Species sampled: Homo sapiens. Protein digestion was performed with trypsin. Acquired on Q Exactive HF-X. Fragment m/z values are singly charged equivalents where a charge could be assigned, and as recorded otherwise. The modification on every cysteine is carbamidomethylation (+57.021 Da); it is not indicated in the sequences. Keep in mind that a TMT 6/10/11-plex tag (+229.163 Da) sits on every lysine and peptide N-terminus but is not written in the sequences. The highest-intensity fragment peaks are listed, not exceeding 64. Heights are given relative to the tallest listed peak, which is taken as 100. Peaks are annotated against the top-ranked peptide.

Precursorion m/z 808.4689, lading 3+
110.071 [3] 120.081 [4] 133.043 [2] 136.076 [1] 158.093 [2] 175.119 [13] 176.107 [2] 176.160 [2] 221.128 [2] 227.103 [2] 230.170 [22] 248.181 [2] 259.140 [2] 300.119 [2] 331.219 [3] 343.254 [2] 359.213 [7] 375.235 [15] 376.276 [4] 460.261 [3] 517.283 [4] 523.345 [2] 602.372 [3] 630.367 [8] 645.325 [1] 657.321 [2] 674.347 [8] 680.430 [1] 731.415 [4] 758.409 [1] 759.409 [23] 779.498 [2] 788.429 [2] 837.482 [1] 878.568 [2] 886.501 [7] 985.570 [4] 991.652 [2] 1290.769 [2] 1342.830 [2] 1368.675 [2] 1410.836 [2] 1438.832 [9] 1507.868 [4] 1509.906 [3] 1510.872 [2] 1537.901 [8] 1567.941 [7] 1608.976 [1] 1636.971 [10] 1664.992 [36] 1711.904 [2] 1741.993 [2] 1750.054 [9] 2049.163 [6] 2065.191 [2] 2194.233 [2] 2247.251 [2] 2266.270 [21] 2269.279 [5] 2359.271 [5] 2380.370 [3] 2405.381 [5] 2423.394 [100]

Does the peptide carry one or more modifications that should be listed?
No, nothing to report.

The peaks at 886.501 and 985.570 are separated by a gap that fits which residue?
The step is 99.069; valine (V) has residue mass 99.068 and matches it.

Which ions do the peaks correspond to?
y1 175.12
y3 375.24
y6 674.35
y8 886.50
y9 985.57
y10 1342.83
y12 1567.94
y13 1664.99
y17 2065.19
b1 359.21
b2 460.26
b3 517.28
b4 630.37
b5 759.41
b9 1438.83
b10 1537.90
b11 1636.97
b12 1750.05
b15 2049.16
y1-17 158.09
y2-17 259.14
y6-17 657.32
a1 331.22
a4 602.37
a5 731.42
a9 1410.84
a10 1509.91
a11 1608.98
prec 2423.39
EP internal 227.10
PSD internal 300.12
PPQK internal 680.43
PPQKV internal 779.50
PPQKVV internal 878.57
whole tag 230.17

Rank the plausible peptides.
- ETGLEPPQKVVLPSDVTR	near certain

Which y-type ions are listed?
y1, y3, y6, y8, y9, y10, y12, y13 and y17.

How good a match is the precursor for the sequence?
Expected m/z 808.4685; deviation +0.5 ppm.

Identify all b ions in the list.
b1, b2, b3, b4, b5, b9, b10, b11, b12 and b15.

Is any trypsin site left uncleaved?
1, located after K9.